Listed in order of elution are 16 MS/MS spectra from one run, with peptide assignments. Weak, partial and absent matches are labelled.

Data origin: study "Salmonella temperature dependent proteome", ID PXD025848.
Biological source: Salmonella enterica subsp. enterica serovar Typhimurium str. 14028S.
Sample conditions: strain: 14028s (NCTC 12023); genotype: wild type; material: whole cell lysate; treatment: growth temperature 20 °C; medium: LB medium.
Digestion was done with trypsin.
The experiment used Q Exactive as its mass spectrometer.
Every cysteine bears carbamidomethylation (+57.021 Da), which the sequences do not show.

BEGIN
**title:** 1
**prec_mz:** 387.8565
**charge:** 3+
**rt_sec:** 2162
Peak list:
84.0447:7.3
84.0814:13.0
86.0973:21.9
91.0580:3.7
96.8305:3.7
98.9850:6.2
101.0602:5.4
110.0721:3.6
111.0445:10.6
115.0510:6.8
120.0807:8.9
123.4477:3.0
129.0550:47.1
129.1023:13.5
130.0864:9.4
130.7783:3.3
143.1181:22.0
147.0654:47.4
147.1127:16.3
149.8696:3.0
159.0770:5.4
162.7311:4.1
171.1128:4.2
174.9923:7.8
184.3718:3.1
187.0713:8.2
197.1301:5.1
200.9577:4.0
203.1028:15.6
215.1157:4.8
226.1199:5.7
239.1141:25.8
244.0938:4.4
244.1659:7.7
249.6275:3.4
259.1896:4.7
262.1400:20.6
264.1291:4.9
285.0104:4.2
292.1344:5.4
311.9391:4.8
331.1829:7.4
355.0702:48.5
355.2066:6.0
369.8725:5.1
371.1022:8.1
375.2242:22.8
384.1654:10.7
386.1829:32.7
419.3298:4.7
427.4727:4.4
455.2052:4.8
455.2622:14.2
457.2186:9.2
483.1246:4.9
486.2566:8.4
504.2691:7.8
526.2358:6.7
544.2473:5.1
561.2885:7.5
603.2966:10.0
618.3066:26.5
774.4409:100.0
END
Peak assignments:
386.18 b3
618.31 y6
239.11 b2
375.22 y3
86.10 Imm-L/I
262.14 y2
147.11 y1
129.10 y1-H2O
84.08 Imm-K-NH3
130.09 y1-NH3
457.22 b4
120.08 Imm-F
486.26 y4-H2O
504.27 y4
561.29 y5
84.04 Imm-E-H2O
526.24 b5-H2O
292.13 b6-H2O^2
544.25 b5
244.09 internal GGE
110.07 Imm-H
Call: THFASGGELDK 0.99
Elemental formula: C50H76N14O18; Bond coverage: 9 of 10; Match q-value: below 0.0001

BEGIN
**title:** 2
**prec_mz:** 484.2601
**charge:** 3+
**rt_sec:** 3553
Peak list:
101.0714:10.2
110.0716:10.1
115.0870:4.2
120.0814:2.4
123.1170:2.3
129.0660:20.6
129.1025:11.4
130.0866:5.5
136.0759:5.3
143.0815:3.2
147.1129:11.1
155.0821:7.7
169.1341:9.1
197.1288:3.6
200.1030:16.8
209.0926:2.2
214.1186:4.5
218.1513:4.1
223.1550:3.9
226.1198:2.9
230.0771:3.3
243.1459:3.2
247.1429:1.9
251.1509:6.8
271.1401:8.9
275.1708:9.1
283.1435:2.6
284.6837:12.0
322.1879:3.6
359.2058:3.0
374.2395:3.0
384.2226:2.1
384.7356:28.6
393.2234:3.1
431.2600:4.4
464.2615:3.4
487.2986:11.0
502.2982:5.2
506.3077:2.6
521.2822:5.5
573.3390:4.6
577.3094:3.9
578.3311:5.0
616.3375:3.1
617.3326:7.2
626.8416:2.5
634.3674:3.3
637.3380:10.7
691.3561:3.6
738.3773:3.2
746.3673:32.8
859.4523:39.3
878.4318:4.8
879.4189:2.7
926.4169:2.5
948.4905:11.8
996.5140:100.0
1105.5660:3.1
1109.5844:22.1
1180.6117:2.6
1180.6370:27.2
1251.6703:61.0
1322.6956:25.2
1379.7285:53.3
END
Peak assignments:
996.51 y9
1251.67 y12
1379.73 y14
859.45 y8
746.37 y7
1180.64 y11
1322.70 y13
129.07 b2
200.10 b3
129.10 y1-H2O
147.11 y1
101.07 a2
110.07 Imm-H
275.17 y3
271.14 b4
251.15 internal LH
130.09 y1-NH3
502.30 y5
214.12 internal AAA
115.09 internal AA-CO
218.15 y2
223.16 internal LH-CO
322.19 internal ALH
243.15 a4
143.08 internal AA
393.22 internal AALH
374.24 y4
Call: AGAAALHIEDQVGAK 0.99
Elemental formula: C62H103N19O21; Bond coverage: 12 of 14; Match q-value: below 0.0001

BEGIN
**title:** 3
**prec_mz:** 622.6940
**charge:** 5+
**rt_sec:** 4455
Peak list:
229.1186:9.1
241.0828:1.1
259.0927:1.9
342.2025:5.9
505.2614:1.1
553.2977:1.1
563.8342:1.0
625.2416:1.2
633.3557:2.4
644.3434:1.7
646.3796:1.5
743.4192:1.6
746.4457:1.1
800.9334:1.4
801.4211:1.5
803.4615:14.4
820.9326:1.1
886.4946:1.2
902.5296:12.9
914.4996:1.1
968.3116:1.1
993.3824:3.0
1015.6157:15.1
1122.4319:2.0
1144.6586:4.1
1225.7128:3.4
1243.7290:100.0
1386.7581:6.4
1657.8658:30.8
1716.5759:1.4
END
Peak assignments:
1657.87 y14
1386.76 y11
342.20 internal VEI
993.38 b8
1122.43 b9
644.34 y10^2
743.42 y12^2
800.93 y13^2
914.50 y16^2
553.30 y14^3
820.93 y14-NH3^2
Call: M(ox)HVHDENNECGIGDVVEIRECRPLSK 0.90
Elemental formula: C126H205N41O45S3; Bond coverage: 8 of 25; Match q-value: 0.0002

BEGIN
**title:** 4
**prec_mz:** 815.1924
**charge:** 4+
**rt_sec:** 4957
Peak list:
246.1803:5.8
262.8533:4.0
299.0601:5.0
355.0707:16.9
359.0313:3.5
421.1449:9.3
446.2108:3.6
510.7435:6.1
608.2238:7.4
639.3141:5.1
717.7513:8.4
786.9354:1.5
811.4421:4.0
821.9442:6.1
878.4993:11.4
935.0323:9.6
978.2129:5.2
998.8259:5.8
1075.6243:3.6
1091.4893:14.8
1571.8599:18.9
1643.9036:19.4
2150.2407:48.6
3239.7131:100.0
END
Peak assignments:
2150.24 y19
1571.86 y13
1091.49 b10-NH3
878.50 y15^2
935.03 y16^2
821.94 y14^2
246.18 y2
446.21 b8-H2O^2
1075.62 y19^2
Call: QAQVVMHDQAPALIIAHSTVYEPVRKEVK 0.60

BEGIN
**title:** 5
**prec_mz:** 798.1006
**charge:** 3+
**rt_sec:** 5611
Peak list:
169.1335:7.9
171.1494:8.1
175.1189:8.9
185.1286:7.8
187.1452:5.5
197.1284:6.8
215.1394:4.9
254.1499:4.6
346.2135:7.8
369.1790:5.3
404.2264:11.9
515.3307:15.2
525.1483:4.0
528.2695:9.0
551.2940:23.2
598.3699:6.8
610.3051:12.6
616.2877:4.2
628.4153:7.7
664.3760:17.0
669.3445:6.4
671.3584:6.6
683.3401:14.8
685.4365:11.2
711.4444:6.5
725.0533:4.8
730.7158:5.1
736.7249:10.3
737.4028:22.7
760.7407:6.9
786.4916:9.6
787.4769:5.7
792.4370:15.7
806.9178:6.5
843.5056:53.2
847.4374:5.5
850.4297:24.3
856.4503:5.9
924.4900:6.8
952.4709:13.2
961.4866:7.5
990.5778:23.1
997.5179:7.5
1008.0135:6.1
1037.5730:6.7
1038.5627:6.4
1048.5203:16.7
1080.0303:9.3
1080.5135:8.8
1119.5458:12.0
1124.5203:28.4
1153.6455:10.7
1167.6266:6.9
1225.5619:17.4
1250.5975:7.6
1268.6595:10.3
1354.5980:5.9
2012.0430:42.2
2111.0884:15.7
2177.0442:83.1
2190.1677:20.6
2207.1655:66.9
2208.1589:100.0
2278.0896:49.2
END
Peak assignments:
2208.16 y21
843.51 y9
2012.04 y19
990.58 y10
2190.17 y21-H2O
664.38 b7-NH3
792.44 precursor-NH3^3
2111.09 y20
515.33 y5
685.44 y7
1153.65 y11
736.72 y21^3
1268.66 y12
786.49 y8
175.12 y1
185.13 b2
628.42 y6
997.52 y19-H2O^2
806.92 y15^2
856.45 y16^2
847.44 y16-H2O^2
369.18 internal PVGD
254.15 internal PVG
Call: LAPVGDKVTDKDYFGTGLGIAVR 0.99
Elemental formula: C108H174N28O33; Bond coverage: 14 of 22; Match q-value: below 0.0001
Likely also present: LTGGLRLPNDETGDCQLFTQR, charge 3, m/z 797.73; its peaks: b2 215.14, y3 404.23, y4 551.29, b6 598.37, y7 952.47, b10 1037.57, y9 1124.52, y10 1225.56, y11 1354.60, y19 2177.04, y20 2278.09

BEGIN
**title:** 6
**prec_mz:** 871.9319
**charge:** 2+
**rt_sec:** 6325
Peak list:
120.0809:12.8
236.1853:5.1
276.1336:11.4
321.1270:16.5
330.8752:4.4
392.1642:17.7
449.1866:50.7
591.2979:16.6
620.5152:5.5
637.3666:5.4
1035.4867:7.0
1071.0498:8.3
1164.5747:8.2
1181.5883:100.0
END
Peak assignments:
1181.59 y10
449.19 b4
392.16 b3
591.30 y10^2
321.13 b2
120.08 Imm-F
276.13 internal FAG
1164.57 y10-NH3
Call: (ac)-MFAGLPSLSHEQQQK 0.90
Elemental formula: C76H119N21O24S; Bond coverage: 4 of 14; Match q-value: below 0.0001

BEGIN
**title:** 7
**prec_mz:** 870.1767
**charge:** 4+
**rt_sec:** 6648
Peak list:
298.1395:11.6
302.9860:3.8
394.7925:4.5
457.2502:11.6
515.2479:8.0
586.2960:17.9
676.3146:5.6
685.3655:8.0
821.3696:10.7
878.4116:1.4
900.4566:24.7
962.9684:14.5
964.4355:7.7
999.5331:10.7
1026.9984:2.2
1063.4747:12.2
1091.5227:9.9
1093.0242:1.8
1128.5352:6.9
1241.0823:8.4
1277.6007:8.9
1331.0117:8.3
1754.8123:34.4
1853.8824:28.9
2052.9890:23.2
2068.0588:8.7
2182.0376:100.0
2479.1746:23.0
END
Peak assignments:
2182.04 b19
1754.81 b15
1853.88 b16
900.46 y9
2052.99 b18
2479.17 b22
586.30 y6
962.97 b17^2
457.25 y5
298.14 internal EPA
821.37 b14^2
999.53 y10
1091.52 b19^2
685.37 y7
1027.00 b18^2
Call: (pyro)-QDRICLFTLSDDGHLVAQEPAEVNTVEGAGPR 0.90
Elemental formula: C148H233N43O52S; Bond coverage: 11 of 31; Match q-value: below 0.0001

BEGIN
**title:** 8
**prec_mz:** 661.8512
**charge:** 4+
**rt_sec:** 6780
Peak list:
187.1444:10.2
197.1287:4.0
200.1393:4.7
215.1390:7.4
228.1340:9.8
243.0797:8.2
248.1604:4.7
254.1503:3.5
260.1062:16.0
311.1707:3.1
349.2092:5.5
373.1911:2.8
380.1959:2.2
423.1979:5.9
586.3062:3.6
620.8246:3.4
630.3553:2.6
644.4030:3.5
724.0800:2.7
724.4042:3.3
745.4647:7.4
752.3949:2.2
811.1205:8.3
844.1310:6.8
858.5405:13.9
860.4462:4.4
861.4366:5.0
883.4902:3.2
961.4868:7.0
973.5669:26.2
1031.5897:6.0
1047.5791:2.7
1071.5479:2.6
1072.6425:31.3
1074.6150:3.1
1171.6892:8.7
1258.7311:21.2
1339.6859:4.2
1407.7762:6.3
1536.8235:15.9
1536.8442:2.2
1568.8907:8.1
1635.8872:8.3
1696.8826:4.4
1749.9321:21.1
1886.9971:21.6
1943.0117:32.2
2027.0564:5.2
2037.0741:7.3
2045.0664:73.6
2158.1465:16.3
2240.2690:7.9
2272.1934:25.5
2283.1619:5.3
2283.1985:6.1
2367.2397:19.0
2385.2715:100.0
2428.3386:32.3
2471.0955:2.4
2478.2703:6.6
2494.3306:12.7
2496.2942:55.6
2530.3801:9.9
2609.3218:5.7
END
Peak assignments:
2385.27 y21
2045.07 y18
2496.29 y22-NH3
2272.19 y20
1887.00 y16
1749.93 y15
2158.15 y19
260.11 b2
1536.82 y13
228.13 internal LN
1635.89 y14
243.08 b2-NH3
1407.78 y12
349.21 y3
2027.06 y18-H2O
200.14 internal LN-CO
248.16 y2
373.19 b3
1047.58 y9-NH3
Call: MQLNITGHNVEITEALREFVTTK 0.99
Elemental formula: C115H190N32O37S; Bond coverage: 11 of 22; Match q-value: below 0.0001
Likely also present: LTGMAFRVPTPNVSVVDLTVRLEK, charge 4, m/z 661.37; its peaks: b2 215.14, y7 858.54, y8 973.57, y9 1072.64, y11 1258.73, y14 1568.89, y20 2240.27, y22 2428.34

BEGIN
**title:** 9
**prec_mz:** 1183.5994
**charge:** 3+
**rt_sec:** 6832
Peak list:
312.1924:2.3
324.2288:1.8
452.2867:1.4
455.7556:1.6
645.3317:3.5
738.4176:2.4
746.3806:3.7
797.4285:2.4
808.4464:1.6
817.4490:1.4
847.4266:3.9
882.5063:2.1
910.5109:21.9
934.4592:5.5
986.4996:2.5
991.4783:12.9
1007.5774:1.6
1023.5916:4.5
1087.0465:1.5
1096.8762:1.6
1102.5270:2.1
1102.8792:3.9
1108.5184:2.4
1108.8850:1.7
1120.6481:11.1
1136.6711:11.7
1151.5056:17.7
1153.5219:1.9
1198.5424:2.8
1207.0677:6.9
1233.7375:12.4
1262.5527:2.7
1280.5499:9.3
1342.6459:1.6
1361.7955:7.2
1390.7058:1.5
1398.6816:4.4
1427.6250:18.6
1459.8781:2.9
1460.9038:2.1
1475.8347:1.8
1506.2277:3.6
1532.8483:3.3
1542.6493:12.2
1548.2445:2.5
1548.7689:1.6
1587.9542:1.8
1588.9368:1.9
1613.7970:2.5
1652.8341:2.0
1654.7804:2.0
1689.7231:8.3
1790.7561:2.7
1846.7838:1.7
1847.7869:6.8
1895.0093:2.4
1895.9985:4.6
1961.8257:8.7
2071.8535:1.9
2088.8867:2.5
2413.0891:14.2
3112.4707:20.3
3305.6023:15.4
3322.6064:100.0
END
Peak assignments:
3322.61 y29
3112.47 y27
1427.63 y12
1151.51 y10
3305.60 y29-NH3
2413.09 y21
991.48 y9
1233.74 b11
1542.65 y13
1136.67 b10
1280.55 y11
1961.83 y17
1689.72 y14
1207.07 y21^2
1847.79 y16
934.46 y8
1023.59 b9
1398.68 y24^2
847.43 y7
746.38 y6
1506.23 y26^2
645.33 y5
1459.88 b13
1198.54 y21-NH3^2
1262.55 y11-H2O
1790.76 y15
1548.24 y27-NH3^2
312.19 internal PIT
2071.85 y18-H2O
324.23 b3
1587.95 b14
452.29 internal PLLQ
Call: LIPITSQNRIPLLQNGTFDFECGSTTNNLER 0.50 / LLPITSQNRIPLLQNGTFDFECGSTTNNLER 0.50

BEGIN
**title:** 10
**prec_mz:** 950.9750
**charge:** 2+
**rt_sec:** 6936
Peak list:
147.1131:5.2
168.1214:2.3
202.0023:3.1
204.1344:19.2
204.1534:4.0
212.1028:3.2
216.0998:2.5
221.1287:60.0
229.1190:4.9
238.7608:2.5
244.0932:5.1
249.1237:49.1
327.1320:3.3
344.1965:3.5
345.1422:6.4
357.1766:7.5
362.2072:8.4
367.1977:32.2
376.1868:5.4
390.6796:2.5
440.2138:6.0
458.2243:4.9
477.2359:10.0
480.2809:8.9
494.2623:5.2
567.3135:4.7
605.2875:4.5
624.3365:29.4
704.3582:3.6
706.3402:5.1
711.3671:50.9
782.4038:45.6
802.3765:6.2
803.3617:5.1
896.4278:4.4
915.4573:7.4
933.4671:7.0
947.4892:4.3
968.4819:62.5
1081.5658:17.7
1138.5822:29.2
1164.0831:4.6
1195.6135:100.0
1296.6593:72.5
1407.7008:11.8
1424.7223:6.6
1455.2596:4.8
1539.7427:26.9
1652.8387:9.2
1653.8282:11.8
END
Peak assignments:
1195.61 y12
1296.66 y13
968.48 y9
221.13 a2
711.37 y7
249.12 b2
782.40 y8
367.20 y3
624.34 y6
1138.58 y11
1539.74 y15
204.13 y2
1081.57 y10
1407.70 y14-NH3
1653.83 y16+i
477.24 b4
1652.84 y16
480.28 y4
362.21 b3
357.18 internal LDQ
915.46 b9-H2O
933.47 b9
1424.72 y14
345.14 internal DQT
802.38 b8-H2O
376.19 internal FLD
147.11 y1
244.09 internal DQ
706.34 b6
803.36 b8-NH3
458.22 internal LDQT
229.12 internal LD
567.31 y5
605.29 b5
344.20 b3-H2O
327.13 internal DQT-H2O
216.10 internal TGG
Call: TFLDQTGGLWASGSLYGK 0.99
Elemental formula: C87H129N21O27; Bond coverage: 16 of 17; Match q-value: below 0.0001; Protein: NAD(P)H dehydrogenase (quinone) (STM1119, Q8ZQ40)

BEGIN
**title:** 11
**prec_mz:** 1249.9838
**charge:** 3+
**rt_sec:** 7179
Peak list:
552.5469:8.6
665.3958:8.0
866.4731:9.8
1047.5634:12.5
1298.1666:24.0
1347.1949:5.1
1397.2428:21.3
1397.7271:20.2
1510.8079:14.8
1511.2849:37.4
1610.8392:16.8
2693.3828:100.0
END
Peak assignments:
2693.38 y25
1610.84 y30^2
1347.19 y25^2
Call: VANDQSIDLVVDANTVAYNSSDVKDITADVLKQVK 0.60

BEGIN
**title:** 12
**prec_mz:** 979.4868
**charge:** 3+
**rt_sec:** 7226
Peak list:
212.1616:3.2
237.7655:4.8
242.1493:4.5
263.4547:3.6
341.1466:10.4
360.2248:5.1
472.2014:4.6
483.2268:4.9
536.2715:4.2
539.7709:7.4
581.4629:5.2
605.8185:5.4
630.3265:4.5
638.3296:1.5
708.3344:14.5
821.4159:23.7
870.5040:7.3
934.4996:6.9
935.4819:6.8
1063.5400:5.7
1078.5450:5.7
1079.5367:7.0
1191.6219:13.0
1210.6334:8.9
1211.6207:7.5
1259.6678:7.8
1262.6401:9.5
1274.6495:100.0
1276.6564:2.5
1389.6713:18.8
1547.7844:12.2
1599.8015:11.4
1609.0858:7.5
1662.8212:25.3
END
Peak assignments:
1274.65 y12
1662.82 b14
821.42 y8
1389.67 y13
708.33 y7
1191.62 b9
1547.78 b13
341.15 internal PNE
1262.64 b10
539.77 b8^2
870.50 y9-CH4SO
934.50 y9
1063.54 y10
1078.55 b8
360.22 y4
483.23 b7^2
242.15 b2
Call: LQQYREM(ox)LIADGIDPNELLNSM(ox)AAAK 0.90
Elemental formula: C125H206N34O43S2; Bond coverage: 12 of 25; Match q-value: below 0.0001

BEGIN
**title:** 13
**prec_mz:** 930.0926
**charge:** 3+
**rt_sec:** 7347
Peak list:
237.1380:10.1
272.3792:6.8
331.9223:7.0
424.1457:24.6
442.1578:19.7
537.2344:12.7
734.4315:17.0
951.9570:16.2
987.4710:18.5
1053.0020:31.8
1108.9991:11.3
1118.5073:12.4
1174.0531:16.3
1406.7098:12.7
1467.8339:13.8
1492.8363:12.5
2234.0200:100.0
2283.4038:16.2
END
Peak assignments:
2234.02 y19
1053.00 y18^2
424.15 b4-H2O
442.16 b4
987.47 y17^2
1174.05 y20^2
951.96 y16^2
537.23 b5-H2O
1109.00 y19-NH3^2
Call: (pyro)-QDNTIEMASLESCIREDLNENAPR 0.60

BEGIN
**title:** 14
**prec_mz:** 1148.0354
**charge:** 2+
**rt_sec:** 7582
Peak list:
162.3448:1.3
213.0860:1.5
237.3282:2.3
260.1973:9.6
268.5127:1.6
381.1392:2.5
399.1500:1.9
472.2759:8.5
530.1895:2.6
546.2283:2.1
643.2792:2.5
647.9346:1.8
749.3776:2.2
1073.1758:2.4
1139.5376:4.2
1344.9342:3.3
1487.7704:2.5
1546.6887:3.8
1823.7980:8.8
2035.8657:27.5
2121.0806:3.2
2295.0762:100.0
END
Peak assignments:
2035.87 b18
260.20 y2
1823.80 b16
472.28 y4
1139.54 precursor-NH3^2
1546.69 b14
530.19 b5
381.14 b4-H2O
643.28 b6
749.38 y6
399.15 b4
Call: (pyro)-QAESMLESMASRIENYPDIK 0.90
Elemental formula: C97H155N25O35S2; Bond coverage: 6 of 19; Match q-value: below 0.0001

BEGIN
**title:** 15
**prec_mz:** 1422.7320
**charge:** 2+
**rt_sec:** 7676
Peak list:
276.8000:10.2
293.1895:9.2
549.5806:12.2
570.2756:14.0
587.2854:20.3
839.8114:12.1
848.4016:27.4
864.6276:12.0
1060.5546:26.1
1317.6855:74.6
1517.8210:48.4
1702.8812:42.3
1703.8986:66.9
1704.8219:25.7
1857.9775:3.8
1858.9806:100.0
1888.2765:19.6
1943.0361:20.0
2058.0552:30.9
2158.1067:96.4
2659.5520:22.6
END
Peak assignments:
1858.98 y19
1317.69 y13
1703.90 y17+i
1517.82 y15
1702.88 y17
2058.06 y21
848.40 y8
1060.55 y10
587.29 b5
Call: VEMNLVTAQGVGQSIGTVVIDETEGGLK 0.90
Elemental formula: C121H206N32O44S; Bond coverage: 8 of 27; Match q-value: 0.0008

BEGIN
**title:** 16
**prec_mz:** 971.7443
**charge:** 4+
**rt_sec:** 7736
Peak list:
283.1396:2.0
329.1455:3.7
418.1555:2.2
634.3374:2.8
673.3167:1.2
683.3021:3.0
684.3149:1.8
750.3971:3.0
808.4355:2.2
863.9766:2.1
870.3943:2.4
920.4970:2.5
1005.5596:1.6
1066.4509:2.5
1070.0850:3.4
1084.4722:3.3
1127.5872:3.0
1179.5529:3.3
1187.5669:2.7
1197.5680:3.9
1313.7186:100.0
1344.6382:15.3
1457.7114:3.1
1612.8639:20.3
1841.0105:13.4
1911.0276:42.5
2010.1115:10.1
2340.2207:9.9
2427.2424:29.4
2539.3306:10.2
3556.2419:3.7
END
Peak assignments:
1313.72 y13
1911.03 y19
2427.24 y24
1612.86 y16
1344.64 b13
2010.11 y20
2340.22 y23
1197.57 b12
329.15 b4
1084.47 b11
1179.55 b12-H2O
1457.71 b14
683.30 b8
750.40 y15^2
634.34 y6
1066.45 b11-H2O
920.50 y18^2
418.16 internal SSDQ
1005.56 y20^2
Call: EAGAPEGAWTNLFISSDQVANIIADPRVQGAALTGSEK 0.90
Elemental formula: C169H267N47O58; Bond coverage: 14 of 37; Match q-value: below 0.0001